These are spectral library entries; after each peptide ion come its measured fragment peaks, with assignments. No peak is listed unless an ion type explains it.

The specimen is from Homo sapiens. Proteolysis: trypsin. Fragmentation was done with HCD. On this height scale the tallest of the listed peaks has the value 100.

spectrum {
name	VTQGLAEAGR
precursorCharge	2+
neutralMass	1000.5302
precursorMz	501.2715
# mass	relative abundance	label
101.072	30.2	imm Q
112.087	4.7	imm R-NH3
129.066	5.8	int. AG
143.119	6.3	int. GL-CO
158.092	12.6	y1-NH3
171.113	10.1	int. GL
173.093	5.8	int. AE-CO
173.129	32.4	a2
175.119	27.2	y1
183.113	17.3	b2-H2O
186.088	8.5	int. QG
201.089	7.6	int. AE
201.123	22.1	b2
212.103	7.6	int. TQ-H2O
230.114	17.8	int. TQ
232.141	8.1	y2
242.150	24.5	int. GLA
287.134	8.6	int. TQG
299.172	4.7	int. QGL
303.178	35.5	y3
311.171	6.0	b3-H2O
392.209	40.0	y8-H2O^2
432.220	28.6	y4
503.258	58.1	y5
616.343	21.8	y6
673.363	100.0	y7
783.411	6.1	y8-H2O
784.397	22.3	y8-NH3
801.421	46.2	y8
902.471	14.2	y9
}
Confidence: 99%

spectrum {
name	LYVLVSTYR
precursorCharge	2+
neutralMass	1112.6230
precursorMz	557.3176
# mass	relative abundance	label
136.076	59.0	imm Y
158.093	1.1	y1-NH3
175.119	10.1	y1
185.166	10.5	int. VL-CO
213.160	10.4	int. VL
235.144	7.0	int. YV-CO
249.160	94.2	a2
263.139	5.0	int. YV
265.119	1.0	int. TY
277.155	79.7	b2
312.228	1.5	int. VLV
321.156	5.4	y2-NH3
338.182	3.0	y2
376.224	26.3	b3
422.203	1.6	y3-NH3
439.230	8.3	y3
475.293	1.1	int. YVLV
489.307	3.1	b4
509.240	5.3	y4-NH3
526.264	40.4	y4
608.310	1.5	y5-NH3
625.332	70.4	y5
720.403	1.4	y6-H2O
738.416	86.5	y6
819.478	1.3	y7-H2O
837.485	100.0	y7
1000.552	12.3	y8
}
Confidence: 99%

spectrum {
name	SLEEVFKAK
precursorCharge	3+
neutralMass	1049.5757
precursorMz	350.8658
# mass	relative abundance	label
120.081	10.4	imm F
129.103	16.4	y1-H2O
130.086	4.9	y1-NH3
147.113	7.2	y1
173.129	100.0	a2
200.139	3.6	y2-H2O
201.124	12.6	b2
215.139	5.3	int. LE-CO
218.150	13.9	y2
219.150	4.5	int. VF-CO
231.097	4.9	int. EE-CO
241.082	9.3	int. EE-H2O
243.134	4.7	int. LE
247.145	1.3	int. VF
259.092	4.8	int. EE
276.172	6.4	int. FK
312.155	5.7	b3-H2O
328.236	3.3	y3-H2O
346.245	13.9	y3
347.208	1.3	int. FKA
416.733	12.4	y7-H2O^2
425.735	1.2	y7^2
446.277	1.9	int. VFKA
475.302	1.8	y4-H2O
493.315	23.3	y4
592.383	15.5	y5
721.424	6.6	y6
}
Confidence: 99%

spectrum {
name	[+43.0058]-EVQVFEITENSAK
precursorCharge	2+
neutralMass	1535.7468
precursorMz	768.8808
# mass	relative abundance	label
120.081	27.3	imm F
129.103	29.1	y1-H2O
130.086	9.3	y1-NH3
145.061	16.1	a1
147.113	15.0	y1
173.056	100.0	b1
200.139	15.3	y2-H2O
201.124	9.7	y2-NH3
215.139	9.2	int. IT
218.150	3.3	y2
228.135	58.7	int. VQ
244.130	5.3	a2
249.122	3.5	int. FE-CO
272.124	38.4	b2
277.119	13.5	int. FE
305.181	4.8	y3
327.201	3.1	int. VQV
345.140	4.0	int. TEN
376.184	3.8	int. VFE
400.183	20.8	b3
402.198	3.0	y4-NH3
419.224	16.4	y4
499.251	10.6	b4
548.266	12.1	y5
649.313	20.4	y6
762.394	14.2	y7
891.438	16.7	y8
1038.509	24.1	y9
}
Confidence: 99%